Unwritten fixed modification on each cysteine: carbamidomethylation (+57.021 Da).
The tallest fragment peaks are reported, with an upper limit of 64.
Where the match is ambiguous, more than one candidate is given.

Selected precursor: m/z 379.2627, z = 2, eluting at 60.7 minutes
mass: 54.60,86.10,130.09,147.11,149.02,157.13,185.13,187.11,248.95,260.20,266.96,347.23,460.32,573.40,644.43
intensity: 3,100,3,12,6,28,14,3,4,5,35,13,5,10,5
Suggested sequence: LAILSLK
Est. probability: 90%
Other possibilities: LALLSIK, 10%
Leucine and isoleucine cannot be told apart here.
Elemental formula: C36H68N8O9
Precursor mass error: -0.1 ppm
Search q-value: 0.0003
What each peak is under the best match:
y1: 147.11
y2: 260.20
y3: 347.23
y4: 460.32
y5: 573.40
y6: 644.43
b2: 185.13
y1-NH3: 130.09
a2: 157.13
immonium L/I: 86.10

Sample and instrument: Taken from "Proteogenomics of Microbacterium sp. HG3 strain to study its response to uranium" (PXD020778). The origin of the sample is Microbacterium sp. Recorded for this sample: strain: HG3. The enzyme used for digestion was trypsin. Acquired on Q Exactive HF.